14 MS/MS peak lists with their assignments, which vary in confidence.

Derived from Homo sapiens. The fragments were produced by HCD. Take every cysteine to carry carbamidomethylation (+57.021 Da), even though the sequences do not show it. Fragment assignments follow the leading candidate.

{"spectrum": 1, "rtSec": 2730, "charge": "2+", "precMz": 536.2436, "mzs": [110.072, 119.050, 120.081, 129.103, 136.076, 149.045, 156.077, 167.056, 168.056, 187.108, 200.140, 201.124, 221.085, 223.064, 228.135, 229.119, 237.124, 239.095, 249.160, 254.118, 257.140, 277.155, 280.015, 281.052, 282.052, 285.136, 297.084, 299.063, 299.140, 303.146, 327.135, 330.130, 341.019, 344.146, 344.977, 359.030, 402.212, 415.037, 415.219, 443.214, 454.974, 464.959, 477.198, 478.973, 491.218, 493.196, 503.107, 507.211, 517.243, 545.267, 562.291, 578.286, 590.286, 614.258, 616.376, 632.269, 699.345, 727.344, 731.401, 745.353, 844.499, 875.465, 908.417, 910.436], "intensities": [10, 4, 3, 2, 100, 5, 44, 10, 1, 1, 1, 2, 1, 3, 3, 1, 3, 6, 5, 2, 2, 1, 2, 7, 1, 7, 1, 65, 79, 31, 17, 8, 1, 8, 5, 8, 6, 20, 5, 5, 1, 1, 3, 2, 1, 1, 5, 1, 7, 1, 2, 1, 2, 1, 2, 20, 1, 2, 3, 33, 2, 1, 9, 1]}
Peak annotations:
mz,ion
110.072,H immonium
120.081,F immonium
136.076,Y immonium
156.077,y1
201.124,int. ID-CO
229.119,int. ID
249.160,int. YI-CO
277.155,int. YI
285.136,y2-H2O
299.140,a2
303.146,y2
327.135,b2
330.130,int. DDV
344.146,int. IDD
402.212,y3
443.214,int. IDDV
477.198,int. DDVF
507.211,int. YIDD
517.243,y4
614.258,y5-H2O
632.269,y5
727.344,y6-H2O
745.353,y6
908.417,y7
Putative peptide: YYIDDVFH, probability 0.99
Mods: none; Share of listed intensity explained: 68%; Source protein: GTP-binding protein Rit1 (RIT1, Q92963); Position in protein: 169-176; Precursor neutral mass: 1070.473 Da

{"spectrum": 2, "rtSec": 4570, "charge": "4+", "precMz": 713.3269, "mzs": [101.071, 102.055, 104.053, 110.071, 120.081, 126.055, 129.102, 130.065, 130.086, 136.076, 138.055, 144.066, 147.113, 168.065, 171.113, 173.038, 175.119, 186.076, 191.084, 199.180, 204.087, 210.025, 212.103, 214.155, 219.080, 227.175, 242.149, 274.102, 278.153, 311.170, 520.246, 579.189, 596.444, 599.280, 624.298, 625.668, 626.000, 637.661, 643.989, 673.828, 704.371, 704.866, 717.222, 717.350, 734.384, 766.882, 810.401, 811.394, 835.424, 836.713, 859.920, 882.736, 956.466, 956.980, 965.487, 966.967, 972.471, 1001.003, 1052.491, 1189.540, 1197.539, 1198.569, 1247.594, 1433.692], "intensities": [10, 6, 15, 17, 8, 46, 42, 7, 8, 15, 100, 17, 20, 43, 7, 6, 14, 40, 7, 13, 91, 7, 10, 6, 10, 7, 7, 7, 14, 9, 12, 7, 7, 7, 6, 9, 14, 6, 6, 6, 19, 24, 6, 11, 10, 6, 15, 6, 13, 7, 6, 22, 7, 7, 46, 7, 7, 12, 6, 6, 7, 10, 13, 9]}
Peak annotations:
mz,ion
102.055,a1
104.053,M immonium
110.071,H immonium
175.119,y1
274.102,int. SGE
311.170,int. PNV
520.246,y6
624.298,y13²⁺
643.989,y20³⁺
673.828,y14²⁺
717.350,y15²⁺
734.384,y8
766.882,y16²⁺
810.401,y17²⁺
835.424,y9
859.920,y18²⁺
956.466,y20-H2O²⁺
956.980,y20-NH3²⁺
965.487,y20²⁺
972.471,y10
1001.003,y21²⁺
1247.594,y13
1433.692,y15
Putative peptide: [Acetyl]-SRMSGECAPNVSVSVSTSHTTISGGGSR, probability 0.90
Mods: acetylation on the N-terminus; Share of listed intensity explained: 27%; Source protein: Keratin, type II cytoskeletal 1 (KRT1, P04264); Position in protein: 491-518; Precursor neutral mass: 2849.278 Da

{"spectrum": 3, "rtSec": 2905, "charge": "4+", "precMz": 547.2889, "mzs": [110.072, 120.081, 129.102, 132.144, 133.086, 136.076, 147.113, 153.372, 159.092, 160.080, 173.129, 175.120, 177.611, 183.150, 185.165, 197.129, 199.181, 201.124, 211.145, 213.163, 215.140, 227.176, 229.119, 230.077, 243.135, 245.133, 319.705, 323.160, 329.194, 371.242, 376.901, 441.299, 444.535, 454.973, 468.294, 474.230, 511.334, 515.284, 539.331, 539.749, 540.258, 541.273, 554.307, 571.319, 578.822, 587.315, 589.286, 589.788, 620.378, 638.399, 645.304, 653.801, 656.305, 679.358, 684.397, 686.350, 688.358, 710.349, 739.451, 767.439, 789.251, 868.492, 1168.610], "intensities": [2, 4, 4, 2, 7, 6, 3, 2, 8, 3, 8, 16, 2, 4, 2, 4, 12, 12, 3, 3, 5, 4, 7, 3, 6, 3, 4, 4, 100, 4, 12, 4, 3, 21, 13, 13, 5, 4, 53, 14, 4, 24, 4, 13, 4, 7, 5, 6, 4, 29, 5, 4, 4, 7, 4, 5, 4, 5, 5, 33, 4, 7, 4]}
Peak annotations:
mz,ion
110.072,H immonium
175.120,y1
183.150,int. PL-CO
201.124,int. VE-CO
211.145,int. PL
215.140,int. EL-CO
229.119,int. VE
243.135,int. EL
319.705,b6²⁺
329.194,y3
468.294,b4
511.334,a5
539.331,b5
539.749,y10²⁺
541.273,y5
589.286,y11²⁺
589.788,y11²⁺ isotope
638.399,b6
653.801,y12²⁺
656.305,y6
710.349,y13²⁺
739.451,a7
767.439,b7
Putative peptide: RTPLAVELEVLDGHDPDPGR, probability 0.99
Mods: none; Share of listed intensity explained: 62%; Precursor neutral mass: 2185.126 Da

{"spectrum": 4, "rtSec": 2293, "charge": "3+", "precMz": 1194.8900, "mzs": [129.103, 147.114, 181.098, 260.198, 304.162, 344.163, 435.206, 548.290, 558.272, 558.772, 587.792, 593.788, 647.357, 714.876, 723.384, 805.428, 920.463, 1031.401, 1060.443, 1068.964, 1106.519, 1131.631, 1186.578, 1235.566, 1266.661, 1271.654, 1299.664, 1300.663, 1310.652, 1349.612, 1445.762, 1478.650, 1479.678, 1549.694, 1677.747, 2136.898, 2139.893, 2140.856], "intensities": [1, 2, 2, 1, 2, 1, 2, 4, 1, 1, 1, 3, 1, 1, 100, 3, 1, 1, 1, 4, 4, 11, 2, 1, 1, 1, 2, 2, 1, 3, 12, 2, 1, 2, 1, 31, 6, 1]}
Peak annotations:
mz,ion
304.162,y2
435.206,y3
548.290,y4
647.357,y5
714.876,b13-H2O²⁺
805.428,y7
920.463,y8
1060.443,y19-NH3²⁺
1068.964,y19²⁺
1106.519,y10
1235.566,y11
1300.663,b12-H2O
1349.612,y12
1478.650,y13
1549.694,y14
1677.747,y15
2136.898,y19
Putative peptide: HQRQLTPPEGSSKSEQDQAENEGEDSAVLMER, probability 0.90
Mods: none; Share of listed intensity explained: 30%; Precursor neutral mass: 3581.648 Da

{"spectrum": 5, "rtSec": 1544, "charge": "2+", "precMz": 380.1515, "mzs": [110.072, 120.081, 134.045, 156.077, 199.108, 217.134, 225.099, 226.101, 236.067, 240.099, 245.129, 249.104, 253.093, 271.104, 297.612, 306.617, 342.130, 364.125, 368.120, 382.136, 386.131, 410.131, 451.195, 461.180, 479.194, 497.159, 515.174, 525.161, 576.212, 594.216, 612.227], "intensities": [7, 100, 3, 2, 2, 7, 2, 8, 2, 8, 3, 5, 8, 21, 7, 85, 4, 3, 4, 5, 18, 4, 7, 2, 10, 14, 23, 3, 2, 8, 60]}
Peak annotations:
mz,ion
110.072,H immonium
120.081,F immonium
134.045,y1
217.134,a2
245.129,b2
253.093,y2-H2O
271.104,y2
297.612,y5-H2O²⁺
306.617,y5²⁺
342.130,int. PED
364.125,int. EDH-H2O
368.120,y3-H2O
382.136,int. EDH
386.131,y3
497.159,y4-H2O
515.174,y4
594.216,y5-H2O
612.227,y5
Putative peptide: FPEDHD, probability 0.99
Mods: none; Share of listed intensity explained: 87%; Source protein: GTP-binding protein Rit1 (RIT1, Q92963); Position in protein: 46-51; Precursor neutral mass: 758.288 Da

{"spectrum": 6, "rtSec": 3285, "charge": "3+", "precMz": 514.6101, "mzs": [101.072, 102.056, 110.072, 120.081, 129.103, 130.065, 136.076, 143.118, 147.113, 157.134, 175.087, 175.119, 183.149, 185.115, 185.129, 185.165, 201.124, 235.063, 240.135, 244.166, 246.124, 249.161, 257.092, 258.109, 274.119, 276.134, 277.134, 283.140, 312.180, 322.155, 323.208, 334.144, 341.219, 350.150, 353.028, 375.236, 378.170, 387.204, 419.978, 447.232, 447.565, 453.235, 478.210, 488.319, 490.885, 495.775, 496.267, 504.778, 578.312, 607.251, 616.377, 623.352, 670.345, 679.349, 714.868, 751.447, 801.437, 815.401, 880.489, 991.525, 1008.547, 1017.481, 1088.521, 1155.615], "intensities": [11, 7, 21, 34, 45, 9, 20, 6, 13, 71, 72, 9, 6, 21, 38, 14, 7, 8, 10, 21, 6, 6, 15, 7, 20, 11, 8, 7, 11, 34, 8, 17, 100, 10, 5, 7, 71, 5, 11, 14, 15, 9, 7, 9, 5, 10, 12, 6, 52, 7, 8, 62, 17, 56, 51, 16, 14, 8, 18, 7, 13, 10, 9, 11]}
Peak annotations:
mz,ion
101.072,Q immonium
129.103,y1-H2O
136.076,Y immonium
147.113,y1
157.134,a2
185.129,b2
244.166,y2
258.109,int. QQ[Deamidated]
283.140,int. PGQ
312.180,y6²⁺
322.155,int. WY-CO
323.208,y3-H2O
341.219,y3
350.150,int. WY
453.235,y11³⁺
478.210,int. WYQ
496.267,y9-NH3²⁺
504.778,y9²⁺
607.251,int. WYQQ[Deamidated]
623.352,y6
679.349,y11²⁺
714.868,y12²⁺
751.447,y7
880.489,y8
991.525,y9-NH3
1008.547,y9
Putative peptide: LAWYQQ[Deamidated]KPGQPPK, probability 0.98
Mods: deamidation on Q6; Share of listed intensity explained: 53%; Source protein: Immunoglobulin kappa variable 4-1 (IGKV4-1, P06312); Position in protein: 59-71; Precursor neutral mass: 1540.808 Da

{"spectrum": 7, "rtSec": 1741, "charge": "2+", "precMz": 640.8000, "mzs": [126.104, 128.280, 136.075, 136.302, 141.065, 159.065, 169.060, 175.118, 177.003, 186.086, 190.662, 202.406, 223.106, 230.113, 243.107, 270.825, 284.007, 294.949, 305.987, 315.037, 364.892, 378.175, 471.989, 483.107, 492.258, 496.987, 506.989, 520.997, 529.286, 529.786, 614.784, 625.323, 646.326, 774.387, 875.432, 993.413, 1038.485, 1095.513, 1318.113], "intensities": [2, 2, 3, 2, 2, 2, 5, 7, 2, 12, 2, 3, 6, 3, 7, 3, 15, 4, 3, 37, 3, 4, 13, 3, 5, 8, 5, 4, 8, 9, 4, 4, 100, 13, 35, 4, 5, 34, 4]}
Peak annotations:
mz,ion
136.075,Y immonium
169.060,b2-NH3
175.118,y1
186.086,b2
230.113,int. TQ
243.107,b3
378.175,y3-NH3
492.258,y4
646.326,y6
774.387,y7
875.432,y8
1038.485,y9
1095.513,y10
Putative peptide: GQGYTQPGPGYR, probability 0.99
Mods: none; Share of listed intensity explained: 60%; Source protein: Protein TFG (TFG, Q92734); Position in protein: 389-400; Precursor neutral mass: 1279.585 Da

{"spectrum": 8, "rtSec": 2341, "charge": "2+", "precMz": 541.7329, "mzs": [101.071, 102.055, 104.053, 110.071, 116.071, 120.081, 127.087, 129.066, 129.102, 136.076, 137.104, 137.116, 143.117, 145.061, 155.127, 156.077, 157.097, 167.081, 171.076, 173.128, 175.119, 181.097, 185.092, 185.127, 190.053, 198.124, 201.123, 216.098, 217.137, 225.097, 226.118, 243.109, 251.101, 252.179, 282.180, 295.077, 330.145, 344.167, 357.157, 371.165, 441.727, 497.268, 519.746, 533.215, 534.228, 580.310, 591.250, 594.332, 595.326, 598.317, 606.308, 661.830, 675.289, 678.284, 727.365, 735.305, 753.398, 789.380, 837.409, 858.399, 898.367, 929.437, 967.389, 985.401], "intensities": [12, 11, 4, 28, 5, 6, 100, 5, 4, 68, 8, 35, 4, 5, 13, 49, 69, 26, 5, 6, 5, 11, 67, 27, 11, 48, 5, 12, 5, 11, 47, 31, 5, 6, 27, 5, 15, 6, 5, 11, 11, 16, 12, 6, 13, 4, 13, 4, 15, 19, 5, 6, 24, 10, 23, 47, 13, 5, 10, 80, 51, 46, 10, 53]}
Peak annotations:
mz,ion
101.071,Q immonium
110.071,H immonium
136.076,Y immonium
145.061,int. GS
156.077,y1
157.097,a2
167.081,b2-H2O
185.092,b2
216.098,int. QS
225.097,y2-H2O
243.109,y2
251.101,int. SY
330.145,b3-H2O
371.165,y3
533.215,parent-NH3²⁺
534.228,y4
591.250,y5
678.284,y6
735.305,y7
898.367,y8
967.389,y9-H2O
985.401,y9
Putative peptide: PSYGSGYQSH, probability 0.99
Mods: none; Share of listed intensity explained: 46%; Source protein: Interleukin enhancer-binding factor 3 (ILF3, Q12906); Position in protein: 743-752; Precursor neutral mass: 1081.451 Da

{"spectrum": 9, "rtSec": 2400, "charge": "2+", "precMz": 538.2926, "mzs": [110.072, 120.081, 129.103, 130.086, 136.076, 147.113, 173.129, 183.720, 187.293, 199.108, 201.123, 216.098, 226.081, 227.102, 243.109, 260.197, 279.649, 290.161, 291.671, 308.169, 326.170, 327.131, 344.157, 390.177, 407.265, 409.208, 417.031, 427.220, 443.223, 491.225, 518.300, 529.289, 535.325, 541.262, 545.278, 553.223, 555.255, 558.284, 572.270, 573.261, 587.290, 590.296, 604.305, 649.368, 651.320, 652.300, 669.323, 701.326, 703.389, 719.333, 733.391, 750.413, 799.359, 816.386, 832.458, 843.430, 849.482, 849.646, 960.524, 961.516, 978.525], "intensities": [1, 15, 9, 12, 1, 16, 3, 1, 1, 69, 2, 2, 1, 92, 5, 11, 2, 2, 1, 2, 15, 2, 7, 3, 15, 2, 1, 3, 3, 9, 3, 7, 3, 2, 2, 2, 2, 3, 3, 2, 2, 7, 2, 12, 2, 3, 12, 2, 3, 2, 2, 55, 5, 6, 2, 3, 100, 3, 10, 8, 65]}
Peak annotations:
mz,ion
120.081,F immonium
129.103,y1-H2O
130.086,y1-NH3
147.113,y1
173.129,int. VT-CO
199.108,a2
201.123,int. VT
216.098,int. TN
227.102,b2
243.109,int. NQ
260.197,y2
326.170,b3
344.157,int. TNQ
390.177,int. NQF
407.265,y3
409.208,b4-H2O
427.220,b4
443.223,int. VTNQ
491.225,int. TNQF
518.300,y4-NH3
529.289,parent-H2O²⁺
535.325,y4
541.262,b5
649.368,y5
652.300,b6-NH3
669.323,b6
733.391,y6-NH3
750.413,y6
799.359,b7-NH3
816.386,b7
832.458,y7-NH3
849.482,y7
978.525,y8
Putative peptide: PEVTNQFLK, probability 0.99
Mods: none; Share of listed intensity explained: 89%; Source protein: Ubiquitin carboxyl-terminal hydrolase isozyme L3 (UCHL3, P15374); Position in protein: 13-21; Precursor neutral mass: 1074.571 Da

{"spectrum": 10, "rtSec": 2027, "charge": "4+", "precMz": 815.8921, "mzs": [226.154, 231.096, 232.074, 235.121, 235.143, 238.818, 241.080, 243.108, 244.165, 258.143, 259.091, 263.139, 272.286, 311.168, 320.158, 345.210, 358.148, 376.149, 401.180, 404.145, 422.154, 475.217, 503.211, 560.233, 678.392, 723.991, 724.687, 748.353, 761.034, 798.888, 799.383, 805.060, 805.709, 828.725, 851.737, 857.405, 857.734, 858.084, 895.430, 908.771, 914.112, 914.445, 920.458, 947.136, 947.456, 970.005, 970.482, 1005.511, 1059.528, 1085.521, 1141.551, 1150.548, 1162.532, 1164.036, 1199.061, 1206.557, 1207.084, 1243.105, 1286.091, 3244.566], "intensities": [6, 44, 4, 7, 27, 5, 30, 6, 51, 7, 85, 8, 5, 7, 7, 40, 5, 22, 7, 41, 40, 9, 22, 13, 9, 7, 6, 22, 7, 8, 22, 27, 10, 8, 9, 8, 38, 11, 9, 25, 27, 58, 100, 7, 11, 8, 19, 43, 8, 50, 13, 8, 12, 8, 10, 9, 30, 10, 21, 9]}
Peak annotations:
mz,ion
226.154,y2-H2O
231.096,a2
232.074,int. CA
235.143,int. YV-CO
241.080,b2-H2O
243.108,int. NQ
244.165,y2
258.143,int. GLS
259.091,b2
263.139,int. YV
320.158,int. YVG
345.210,y3
404.145,b3-H2O
422.154,b3
503.211,b4-H2O
560.233,b5-H2O
678.392,y6
857.405,y23³⁺
914.112,y25³⁺
914.445,y25³⁺ isotope
920.458,y16²⁺
947.136,y26³⁺
970.005,y17²⁺
1005.511,y18²⁺
1085.521,y19²⁺
Putative peptide: EEYVGLSANQCAVPAKDRVDCGYPHVTPK, probability 0.90
Mods: only the fixed ones; Share of listed intensity explained: 63%; Source protein: Trefoil factor 3 (TFF3, Q07654); Position in protein: 22-50; Precursor neutral mass: 3259.539 Da

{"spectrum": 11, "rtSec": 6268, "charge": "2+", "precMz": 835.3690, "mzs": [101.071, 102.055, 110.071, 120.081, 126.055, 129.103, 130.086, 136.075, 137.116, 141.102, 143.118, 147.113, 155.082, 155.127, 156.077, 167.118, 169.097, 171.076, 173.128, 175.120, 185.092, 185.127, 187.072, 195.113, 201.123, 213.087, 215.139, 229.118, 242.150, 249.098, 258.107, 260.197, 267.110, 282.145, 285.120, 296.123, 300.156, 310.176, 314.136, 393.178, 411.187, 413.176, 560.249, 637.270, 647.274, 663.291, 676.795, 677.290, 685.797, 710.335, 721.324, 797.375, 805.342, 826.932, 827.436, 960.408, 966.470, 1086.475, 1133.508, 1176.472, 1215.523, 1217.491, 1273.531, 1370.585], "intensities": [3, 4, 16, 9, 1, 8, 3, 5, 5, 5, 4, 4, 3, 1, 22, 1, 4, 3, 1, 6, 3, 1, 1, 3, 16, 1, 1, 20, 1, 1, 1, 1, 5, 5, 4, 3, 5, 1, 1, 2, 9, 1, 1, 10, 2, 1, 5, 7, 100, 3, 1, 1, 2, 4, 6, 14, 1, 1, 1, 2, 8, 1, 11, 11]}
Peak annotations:
mz,ion
101.071,Q immonium
102.055,E immonium
110.071,H immonium
120.081,F immonium
141.102,int. AP-CO
156.077,y1
167.118,int. PP-CO
169.097,int. AP
185.092,int. PS
185.127,int. LA
195.113,int. PP
201.123,a2
229.118,b2
258.107,int. QE
267.110,y2-H2O
282.145,b3-H2O
285.120,y2
296.123,int. PSE-H2O
300.156,b3
314.136,int. PSE
411.187,int. PPSE
413.176,y3
560.249,y4
637.270,y11²⁺
647.274,y5
676.795,y12-H2O²⁺
677.290,y12-NH3²⁺
685.797,y12²⁺
710.335,b7
960.408,y8
1176.472,y10
1273.531,y11
1370.585,y12
Putative peptide: DLAPPSEPSESFQEH, probability 0.99
Mods: none; Share of listed intensity explained: 79%; Source protein: Tenascin (TNC, P24821); Position in protein: 76-90; Precursor neutral mass: 1668.723 Da

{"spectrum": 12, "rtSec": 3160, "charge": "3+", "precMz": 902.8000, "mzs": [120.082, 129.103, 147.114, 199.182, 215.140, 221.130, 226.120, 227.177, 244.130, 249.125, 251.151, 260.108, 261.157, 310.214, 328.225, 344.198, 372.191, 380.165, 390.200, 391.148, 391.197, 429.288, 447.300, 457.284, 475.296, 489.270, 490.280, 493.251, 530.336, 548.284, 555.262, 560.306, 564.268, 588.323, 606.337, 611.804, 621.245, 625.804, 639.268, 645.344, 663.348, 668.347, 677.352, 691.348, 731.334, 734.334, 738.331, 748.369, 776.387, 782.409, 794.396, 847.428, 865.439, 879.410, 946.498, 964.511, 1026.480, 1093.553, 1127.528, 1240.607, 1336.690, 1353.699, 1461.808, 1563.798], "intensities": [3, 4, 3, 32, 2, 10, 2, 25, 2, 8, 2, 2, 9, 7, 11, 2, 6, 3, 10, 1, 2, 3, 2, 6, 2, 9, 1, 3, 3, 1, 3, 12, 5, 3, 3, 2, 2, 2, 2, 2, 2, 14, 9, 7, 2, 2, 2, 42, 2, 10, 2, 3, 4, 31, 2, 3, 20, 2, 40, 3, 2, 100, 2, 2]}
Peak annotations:
mz,ion
120.082,F immonium
129.103,y1-H2O
147.114,y1
199.182,a2
215.140,int. LT
221.130,int. TF-CO
227.177,b2
244.130,y2-NH3
249.125,int. TF
251.151,int. LH
260.108,int. GMA
261.157,y2
310.214,int. LLT-H2O
328.225,int. LLT
372.191,y3-H2O
380.165,int. TFM
390.200,y3
391.148,int. MGMA
475.296,int. LLTF
489.270,y4
493.251,int. LTFM
555.262,y10-H2O²⁺
560.306,y5
564.268,y10²⁺
611.804,y11-H2O²⁺
677.352,y12²⁺
691.348,y6
748.369,y7
879.410,y8
1026.480,y9
1127.528,y10
1240.607,y11
1353.699,y12
Putative peptide: LLHEQNMAKMRLLTFMGMAVENK with an M+1 precursor, probability 0.30 or LLHEQ[Deamidated]NMAKMRLLTFMGMAVENK, probability 0.30 or LLHEQN[Deamidated]MAKMRLLTFMGMAVENK, probability 0.25
Source protein: Eukaryotic translation initiation factor 3 subunit M (EIF3M, Q7L2H7); Position in protein: 268-290; Precursor neutral mass: 2705.378 Da (M+1 peak)

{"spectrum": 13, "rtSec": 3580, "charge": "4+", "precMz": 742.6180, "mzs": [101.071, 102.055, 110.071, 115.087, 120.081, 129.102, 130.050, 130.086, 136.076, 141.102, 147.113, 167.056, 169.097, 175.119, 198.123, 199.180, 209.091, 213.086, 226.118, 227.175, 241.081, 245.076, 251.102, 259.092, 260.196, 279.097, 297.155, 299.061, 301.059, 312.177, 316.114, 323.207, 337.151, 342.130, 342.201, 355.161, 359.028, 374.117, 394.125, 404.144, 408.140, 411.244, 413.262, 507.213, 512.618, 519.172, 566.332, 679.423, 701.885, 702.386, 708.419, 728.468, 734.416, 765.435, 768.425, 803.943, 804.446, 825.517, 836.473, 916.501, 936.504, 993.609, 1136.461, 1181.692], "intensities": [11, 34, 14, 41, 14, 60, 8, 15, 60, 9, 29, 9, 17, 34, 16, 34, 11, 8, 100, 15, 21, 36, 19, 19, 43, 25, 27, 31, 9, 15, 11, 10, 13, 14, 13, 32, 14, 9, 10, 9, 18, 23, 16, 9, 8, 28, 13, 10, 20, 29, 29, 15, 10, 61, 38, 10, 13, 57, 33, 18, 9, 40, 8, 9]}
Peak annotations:
mz,ion
101.071,Q immonium
102.055,E immonium
129.102,y1-H2O
130.086,y1-NH3
136.076,Y immonium
147.113,y1
199.180,a2
227.175,b2
260.196,y2
297.155,int. PQA
323.207,int. PPK
337.151,int. EPQ-H2O
342.201,b3
355.161,int. EPQ
374.117,int. DEE
394.125,int. DYD
408.140,int. YDE
413.262,y7²⁺
512.618,y14³⁺
566.332,int. PPKKD
728.468,y6
768.425,y14²⁺
803.943,y15²⁺
804.446,y15²⁺ isotope
825.517,y7
916.501,y17²⁺
993.609,y9
1136.461,b9
1181.692,y11
Putative peptide: LLDYDEEEEPQAPQESTPAPPKKDIK, probability 0.90
Mods: none; Share of listed intensity explained: 47%; Source protein: ATP-dependent RNA helicase DDX39A (DDX39A, O00148); Position in protein: 10-35; Precursor neutral mass: 2966.443 Da

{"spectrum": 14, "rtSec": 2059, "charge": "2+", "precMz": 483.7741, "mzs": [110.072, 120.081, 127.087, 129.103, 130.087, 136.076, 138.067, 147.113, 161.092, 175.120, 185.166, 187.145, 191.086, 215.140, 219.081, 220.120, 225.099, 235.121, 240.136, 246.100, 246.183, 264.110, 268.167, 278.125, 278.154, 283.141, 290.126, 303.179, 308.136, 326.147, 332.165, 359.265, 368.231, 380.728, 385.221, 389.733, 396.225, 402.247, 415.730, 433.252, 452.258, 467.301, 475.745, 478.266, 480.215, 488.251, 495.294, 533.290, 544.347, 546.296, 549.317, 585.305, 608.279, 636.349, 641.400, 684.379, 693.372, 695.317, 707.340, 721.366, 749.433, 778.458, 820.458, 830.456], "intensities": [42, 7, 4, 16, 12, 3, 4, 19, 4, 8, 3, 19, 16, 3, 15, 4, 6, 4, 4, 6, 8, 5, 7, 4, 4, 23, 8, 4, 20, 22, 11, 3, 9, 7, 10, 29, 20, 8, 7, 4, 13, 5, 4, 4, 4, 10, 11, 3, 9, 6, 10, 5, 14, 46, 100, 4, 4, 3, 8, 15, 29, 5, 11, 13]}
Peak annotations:
mz,ion
110.072,H immonium
129.103,y1-H2O
130.087,y1-NH3
147.113,y1
161.092,a2
225.099,int. SH
235.121,int. HP
246.183,y2
283.141,int. PGQ
308.136,b3-H2O
326.147,b3
359.265,y3
389.733,y7²⁺
396.225,int. PGQI
433.252,y8²⁺
480.215,b5
495.294,int. PGQIV
544.347,y5
608.279,b6
641.400,y6
693.372,a7
721.366,b7
778.458,y7
Putative peptide: TSHPGQIVK, probability 0.99
Mods: none; Share of listed intensity explained: 53%; Source protein: DnaJ homolog subfamily A member 1 (DNAJA1, P31689); Position in protein: 288-296; Precursor neutral mass: 965.534 Da